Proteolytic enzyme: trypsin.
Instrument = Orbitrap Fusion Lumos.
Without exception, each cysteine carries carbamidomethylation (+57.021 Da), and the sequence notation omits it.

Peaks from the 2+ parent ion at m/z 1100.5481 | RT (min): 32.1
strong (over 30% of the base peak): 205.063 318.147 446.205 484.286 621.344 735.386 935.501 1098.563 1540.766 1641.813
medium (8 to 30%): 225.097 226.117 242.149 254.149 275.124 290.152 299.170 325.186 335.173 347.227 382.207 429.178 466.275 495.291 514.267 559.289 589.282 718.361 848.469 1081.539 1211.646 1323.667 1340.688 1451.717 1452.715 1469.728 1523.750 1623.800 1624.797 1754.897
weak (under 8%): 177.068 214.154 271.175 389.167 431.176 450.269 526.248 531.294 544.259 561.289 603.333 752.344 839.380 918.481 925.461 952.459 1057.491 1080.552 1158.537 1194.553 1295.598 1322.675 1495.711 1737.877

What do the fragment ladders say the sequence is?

A precursor at m/z 1100.5481 with charge 2+ means a neutral mass of 2199.082 Da.

y ladder, starting at 19.018 for water plus a proton, read from the C-terminus:
y? 347.227: +328.209 = a gap that this step does not resolve
y? 484.286: +137.059 = H
y? 621.344: +137.058 = H
y? 735.386: +114.042 = N
y? 848.469: +113.083 = L/I
y? 935.501: +87.032 = S
y? 1098.563: +163.062 = Y
y? 1211.646: +113.083 = L/I
y? 1340.688: +129.042 = E
y? 1469.728: +129.040 = E
y? 1540.766: +71.038 = A
y? 1641.813: +101.047 = T
y? 1754.897: +113.084 = L/I
Last y ion to MH+: 445.19 = a gap that this step does not resolve

b ladder, starting at 1.007 for a proton, read from the N-terminus:
b2 205.063: +204.056 = tentatively G + M(+15.99), order unknown
b3 318.147: +113.084 = L/I
b4 446.205: +128.058 = Q
b5 559.289: +113.084 = L/I

Sequence with mass gaps: <gap 204.056>LQLTAEELYSLNHH<gap 328.209>. L stands for leucine or isoleucine, which have the same mass.

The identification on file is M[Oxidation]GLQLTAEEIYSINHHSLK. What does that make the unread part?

The gap of 204.056 is M[Oxidation]G, calculated 204.057.
The gap of 328.209 is SLK, calculated 328.211.
The peptide's calculated mass is 2199.099 Da.

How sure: confident
Labelled peaks: 318.147 b3; 205.063 b2; 1098.563 y9; 446.205 b4; 1641.813 y14; 484.286 y4; 735.386 y6; 935.501 y8; 621.344 y5; 1540.766 y13; 290.152 a3; 1211.646 y10; 1340.688 y11; 1469.728 y12; 254.149 b3-CH4SO; 242.149 int(LQ); 382.207 b4-CH4SO; 347.227 y3; 1754.897 y15; 1624.797 y14-NH3; 559.289 b5; 848.469 y7; 495.291 b5-CH4SO; 429.178 b4-NH3; 299.170 int(GLQ); 466.275 y4-H2O; 275.124 int(HH); 718.361 y6-NH3; 1523.750 y13-NH3; 1081.539 y9-NH3; 1452.715 y12-NH3; 1451.717 y12-H2O; 1323.667 y11-NH3; 225.097 int(HS); 1623.800 y14-H2O; 1737.877 y15-NH3; 1322.675 y11-H2O; 918.481 y8-NH3; 1080.552 y9-H2O; 531.294 a5; 431.176 int(TAEE); 214.154 int(LQ-CO); 603.333 y5-H2O; 389.167 int(NHH); 177.068 a2; 925.461 b9-CH4SO